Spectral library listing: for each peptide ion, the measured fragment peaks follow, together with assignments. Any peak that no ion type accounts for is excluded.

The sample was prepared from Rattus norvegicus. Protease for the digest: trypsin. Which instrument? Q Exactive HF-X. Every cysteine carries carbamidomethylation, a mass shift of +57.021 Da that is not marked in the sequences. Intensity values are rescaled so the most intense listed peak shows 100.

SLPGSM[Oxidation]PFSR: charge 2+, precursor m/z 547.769
86.097 22 immonium L/I
127.087 7 internal PG-CO
155.081 17 internal PG
173.128 100 a2
175.119 7 y1
201.123 17 b2
242.114 13 internal PGS
262.151 4 y2
389.148 8 internal PGSM[Oxidation]
415.711 20 y8-CH4SO++
438.704 10 y8-H2O++
447.710 58 y8++
489.245 3 y4-NH3
506.272 37 y4
653.306 4 y5
676.340 6 y6-CH4SO
733.362 20 y7-CH4SO
740.338 10 y6
797.361 13 y7
830.413 18 y8-CH4SO
894.413 15 y8
Match probability: 0.99

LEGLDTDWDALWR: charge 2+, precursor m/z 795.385
215.139 100 a2
243.134 77 b2
300.155 75 b3
361.197 24 y2
545.320 38 y4
660.345 29 y5
846.426 40 y6
961.454 31 y7
1062.490 25 y8
1177.517 57 y9
Match probability: 0.99

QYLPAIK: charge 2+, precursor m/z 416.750
70.066 15 immonium P
84.045 9 immonium Q-NH3
84.081 11 immonium K-NH3
86.097 100 immonium L/I
101.071 6 a1
129.102 15 y1-H2O
130.086 16 y1-NH3
136.076 7 immonium Y
141.102 4 internal PA-CO
147.113 35 y1
169.097 23 internal PA
214.647 3 y4++
260.196 15 y2
264.134 4 a2
274.118 13 b2-H2O
275.102 3 b2-NH3
282.180 14 internal LPA
331.233 8 y3
387.202 12 b3-H2O
407.744 7 precursor-H2O++
428.286 40 y4
484.253 3 b4-H2O
541.371 5 y5
555.291 12 b5-H2O
Match probability: 0.99